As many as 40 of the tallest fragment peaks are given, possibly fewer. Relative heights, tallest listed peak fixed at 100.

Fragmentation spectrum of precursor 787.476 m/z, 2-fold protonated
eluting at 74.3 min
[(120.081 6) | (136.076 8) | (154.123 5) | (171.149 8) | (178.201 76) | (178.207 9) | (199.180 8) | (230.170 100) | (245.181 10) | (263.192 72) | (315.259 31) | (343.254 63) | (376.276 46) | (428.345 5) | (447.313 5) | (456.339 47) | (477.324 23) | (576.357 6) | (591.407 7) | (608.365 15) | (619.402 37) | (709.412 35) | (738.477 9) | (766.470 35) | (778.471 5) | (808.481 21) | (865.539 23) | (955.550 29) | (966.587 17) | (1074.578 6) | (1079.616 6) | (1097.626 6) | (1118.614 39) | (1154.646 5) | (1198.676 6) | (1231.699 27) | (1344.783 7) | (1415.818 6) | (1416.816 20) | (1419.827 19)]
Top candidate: (+229.16)-IIYFVTMTK(+229.16)
ID confidence: 0.99
Theoretical neutral mass: 1572.9355 Da; Backbone bonds with an ion: 8 of 8; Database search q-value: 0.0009; Precursor neutral mass: 1572.937 Da; Order not fixed by the main ion series: none
Marked peaks:
[(120.081 6) <Imm-F> | (136.076 8) <Imm-Y> | (154.123 5) <unassigned> | (171.149 8) <unassigned> | (178.201 76) <unassigned> | (178.207 9) <unassigned> | (199.180 8) <unassigned> | (230.170 100) <tag ion> | (245.181 10) <unassigned> | (263.192 72) <unassigned> | (315.259 31) <a1> | (343.254 63) <b1> | (376.276 46) <y1> | (428.345 5) <a2> | (447.313 5) <unassigned> | (456.339 47) <b2> | (477.324 23) <y2> | (576.357 6) <unassigned> | (591.407 7) <a3> | (608.365 15) <y3> | (619.402 37) <b3> | (709.412 35) <y4> | (738.477 9) <a4> | (766.470 35) <b4> | (778.471 5) <precursor-H2O^2> | (808.481 21) <y5> | (865.539 23) <b5> | (955.550 29) <y6> | (966.587 17) <b6> | (1074.578 6) <unassigned> | (1079.616 6) <b7-H2O> | (1097.626 6) <b7> | (1118.614 39) <y7> | (1154.646 5) <unassigned> | (1198.676 6) <b8> | (1231.699 27) <y8> | (1344.783 7) <unassigned> | (1415.818 6) <unassigned> | (1416.816 20) <unassigned> | (1419.827 19) <unassigned>]

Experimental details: Source species: Mus musculus. The sample: run type: fraction series; material: liver; genotype: Hlcs floxed; time: 24 h fasted; tmt mix: eGFP-injected control and iCre-injected Hlcs liver knockout; fraction: 23. The protease here was trypsin. Spectra from Orbitrap Fusion Lumos, fragmentation method HCD.